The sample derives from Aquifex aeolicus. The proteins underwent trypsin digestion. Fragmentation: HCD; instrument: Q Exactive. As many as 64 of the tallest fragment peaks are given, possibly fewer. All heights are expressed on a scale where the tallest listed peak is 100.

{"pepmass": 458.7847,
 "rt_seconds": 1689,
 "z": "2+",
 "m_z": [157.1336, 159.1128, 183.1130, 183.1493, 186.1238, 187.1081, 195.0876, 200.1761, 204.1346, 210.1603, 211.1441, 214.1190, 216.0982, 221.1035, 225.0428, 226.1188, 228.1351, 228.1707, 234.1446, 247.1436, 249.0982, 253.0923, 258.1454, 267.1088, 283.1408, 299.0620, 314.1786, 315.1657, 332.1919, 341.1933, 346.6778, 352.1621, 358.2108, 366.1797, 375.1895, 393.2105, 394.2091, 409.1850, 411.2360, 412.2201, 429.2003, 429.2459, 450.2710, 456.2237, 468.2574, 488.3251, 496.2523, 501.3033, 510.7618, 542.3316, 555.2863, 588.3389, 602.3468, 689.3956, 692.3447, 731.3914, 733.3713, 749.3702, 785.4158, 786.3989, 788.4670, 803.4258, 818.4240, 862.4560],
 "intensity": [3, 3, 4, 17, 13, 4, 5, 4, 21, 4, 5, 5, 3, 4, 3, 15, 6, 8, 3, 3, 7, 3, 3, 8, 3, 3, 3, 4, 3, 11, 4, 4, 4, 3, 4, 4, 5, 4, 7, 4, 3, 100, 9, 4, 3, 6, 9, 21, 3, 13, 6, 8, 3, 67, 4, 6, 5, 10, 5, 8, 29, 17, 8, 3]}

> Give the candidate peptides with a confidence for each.
KVFLPQGK (0.99)

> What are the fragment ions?
y2-H2O at 186.1238, y2-NH3 at 187.1081, a2 at 200.1761, y2 at 204.1346, b2-H2O at 210.1603, b2-NH3 at 211.1441, PQ internal at 226.1188, b2 at 228.1707, VF internal at 247.1436, PQG internal at 283.1408, y3-NH3 at 315.1657, y3 at 332.1919, b3-NH3 at 358.2108, y4-H2O at 411.2360, y4-NH3 at 412.2201, y4 at 429.2459, prec-NH3++ at 450.2710, b4 at 488.3251, y5 at 542.3316, y6 at 689.3956, y7 at 788.4670
Likely also present: TKEHVNVGTIGHVDHGK (4+, m/z 457.74): y3 at 341.1933, y4 at 456.2237, b4 at 496.2523, y5 at 555.2863, y6 at 692.3447, y7 at 749.3702, y8 at 862.4560